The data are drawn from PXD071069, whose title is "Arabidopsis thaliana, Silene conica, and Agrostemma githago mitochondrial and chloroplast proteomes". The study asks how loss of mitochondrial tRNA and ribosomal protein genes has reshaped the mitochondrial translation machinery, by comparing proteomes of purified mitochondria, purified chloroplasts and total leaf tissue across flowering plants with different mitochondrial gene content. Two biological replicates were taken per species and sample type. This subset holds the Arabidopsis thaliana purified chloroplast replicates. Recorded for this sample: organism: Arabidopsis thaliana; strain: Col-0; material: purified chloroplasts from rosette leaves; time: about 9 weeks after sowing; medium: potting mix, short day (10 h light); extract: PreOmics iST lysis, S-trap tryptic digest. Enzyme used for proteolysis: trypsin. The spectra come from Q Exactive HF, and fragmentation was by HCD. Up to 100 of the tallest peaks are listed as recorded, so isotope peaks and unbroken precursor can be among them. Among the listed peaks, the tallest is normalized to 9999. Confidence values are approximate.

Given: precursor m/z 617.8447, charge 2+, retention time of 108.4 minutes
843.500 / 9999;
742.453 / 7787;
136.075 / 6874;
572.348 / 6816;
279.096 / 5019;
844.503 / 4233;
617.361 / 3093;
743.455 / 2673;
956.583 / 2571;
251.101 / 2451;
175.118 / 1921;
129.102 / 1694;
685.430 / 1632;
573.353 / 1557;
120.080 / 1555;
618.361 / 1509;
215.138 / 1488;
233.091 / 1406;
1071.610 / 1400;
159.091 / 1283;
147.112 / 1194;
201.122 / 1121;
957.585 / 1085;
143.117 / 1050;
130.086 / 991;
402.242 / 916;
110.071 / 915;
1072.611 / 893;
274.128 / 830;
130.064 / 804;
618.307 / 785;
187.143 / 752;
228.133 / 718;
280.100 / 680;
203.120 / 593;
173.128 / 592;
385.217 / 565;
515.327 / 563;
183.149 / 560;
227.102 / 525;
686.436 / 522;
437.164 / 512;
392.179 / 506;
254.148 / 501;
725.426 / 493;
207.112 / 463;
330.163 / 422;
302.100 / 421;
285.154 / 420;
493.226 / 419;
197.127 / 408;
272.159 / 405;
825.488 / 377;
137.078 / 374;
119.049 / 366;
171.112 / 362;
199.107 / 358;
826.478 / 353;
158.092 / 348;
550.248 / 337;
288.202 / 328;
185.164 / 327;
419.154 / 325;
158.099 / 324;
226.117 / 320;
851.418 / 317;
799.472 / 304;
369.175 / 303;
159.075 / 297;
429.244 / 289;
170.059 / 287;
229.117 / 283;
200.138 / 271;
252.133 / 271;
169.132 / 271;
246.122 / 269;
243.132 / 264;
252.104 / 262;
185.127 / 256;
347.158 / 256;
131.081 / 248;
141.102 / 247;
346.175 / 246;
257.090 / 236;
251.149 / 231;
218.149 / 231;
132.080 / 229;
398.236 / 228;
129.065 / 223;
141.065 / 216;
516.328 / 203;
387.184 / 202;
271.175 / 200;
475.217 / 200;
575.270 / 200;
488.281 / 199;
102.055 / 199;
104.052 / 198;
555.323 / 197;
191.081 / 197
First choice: YDITGIGINLR
Posterior probability: 0.99
Mods: none
Formula: C55H91N15O17
Intensity explained: 73%
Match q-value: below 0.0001
Measured neutral mass: 1233.675 Da
Annotated peaks: y8 843.50, y7 742.45, immonium Y 136.08, y5 572.35, b2 279.10, y8 iso1 844.50, y7 iso1 743.46, y9 956.58, a2 251.10, y1 175.12, y6 685.43, y5 iso1 573.35, IT internal 215.14, y10 1071.61, DI-CO internal 201.12, y9 iso1 957.59, GI-CO internal 143.12, y3 402.24, y10 iso1 1072.61, IT-CO internal 187.14, IN internal 228.13, b2 iso1 280.10, y3-NH3 385.22, y4 515.33, y6 iso1 686.44, b3 392.18, ITG-H2O internal 254.15, y7-NH3 725.43, DIT internal 330.16, GIN internal 285.15, b4 493.23, IT-H2O internal 197.13, ITG internal 272.16, y8-H2O 825.49, immonium Y iso1 137.08, GI internal 171.11, y8-NH3 826.48, y1-NH3 158.09, b5 550.25, y2 288.20, TG internal 159.08, DI internal 229.12, IN-CO internal 200.14, a2 iso1 252.10, TG-CO internal 131.08, IGIN internal 398.24, TG-H2O internal 141.07, y4 iso1 516.33, DITG internal 387.18, y2-NH3 271.18, b4-H2O 475.22, y5-NH3 555.32